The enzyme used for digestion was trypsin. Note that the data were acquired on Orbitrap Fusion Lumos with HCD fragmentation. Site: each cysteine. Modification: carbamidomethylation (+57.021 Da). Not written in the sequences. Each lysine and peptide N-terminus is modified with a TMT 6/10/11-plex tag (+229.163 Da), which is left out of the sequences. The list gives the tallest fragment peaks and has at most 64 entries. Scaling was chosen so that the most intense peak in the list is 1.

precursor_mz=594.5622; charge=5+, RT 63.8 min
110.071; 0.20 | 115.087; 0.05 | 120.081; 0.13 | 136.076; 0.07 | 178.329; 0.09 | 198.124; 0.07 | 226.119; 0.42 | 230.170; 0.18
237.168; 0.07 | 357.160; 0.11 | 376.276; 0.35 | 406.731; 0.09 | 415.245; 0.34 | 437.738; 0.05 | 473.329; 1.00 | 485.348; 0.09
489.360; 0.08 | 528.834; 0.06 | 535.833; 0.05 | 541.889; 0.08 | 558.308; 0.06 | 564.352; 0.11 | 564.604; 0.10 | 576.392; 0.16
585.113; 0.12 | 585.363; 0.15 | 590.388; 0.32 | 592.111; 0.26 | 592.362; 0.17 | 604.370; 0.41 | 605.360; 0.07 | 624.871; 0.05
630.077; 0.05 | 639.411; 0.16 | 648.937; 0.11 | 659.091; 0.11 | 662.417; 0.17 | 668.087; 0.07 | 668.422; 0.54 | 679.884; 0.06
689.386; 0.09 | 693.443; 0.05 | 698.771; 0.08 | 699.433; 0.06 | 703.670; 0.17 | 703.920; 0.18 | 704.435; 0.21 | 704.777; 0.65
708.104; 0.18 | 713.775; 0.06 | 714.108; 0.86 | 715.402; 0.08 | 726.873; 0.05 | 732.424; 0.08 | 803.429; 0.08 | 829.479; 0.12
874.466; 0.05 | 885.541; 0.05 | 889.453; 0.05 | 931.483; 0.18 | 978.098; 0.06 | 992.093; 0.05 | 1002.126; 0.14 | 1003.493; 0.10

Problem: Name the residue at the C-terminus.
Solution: K, lysine.

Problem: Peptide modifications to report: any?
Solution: No, none to report.

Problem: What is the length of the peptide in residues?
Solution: Number of residues: 18.

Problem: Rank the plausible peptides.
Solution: LIKGVIVDKDFSHPQMPK (99%)

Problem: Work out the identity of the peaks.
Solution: {"473.329": "y2+", "714.108": "b13+++", "668.422": "b12+++", "226.119": "internal-PQ", "604.370": "y3+", "376.276": "y1+", "415.245": "y5++", "590.388": "b10+++", "110.071": "imm(H)", "230.170": "whole tag", "639.411": "b11+++", "1002.126": "b12++", "120.081": "imm(F)", "829.479": "y5+", "357.160": "internal-PQM", "648.937": "b8++", "485.348": "b5++", "406.731": "y5-NH3++", "715.402": "y4-NH3+", "732.424": "y4+", "541.889": "b6++", "198.124": "internal-PQ-CO", "237.168": "y2++", "558.308": "y10+++"}

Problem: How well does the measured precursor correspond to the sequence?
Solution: Using the theoretical m/z of 594.5624, one obtains an error of -0.3 ppm.

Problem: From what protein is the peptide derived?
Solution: T-complex protein 1 subunit epsilon (CCT5, P48643), residues 224 to 241.

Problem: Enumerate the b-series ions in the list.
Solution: b5, b6, b8, b10, b11, b12 and b13.

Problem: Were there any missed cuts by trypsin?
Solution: The sequence shows 2: after K3 and K9.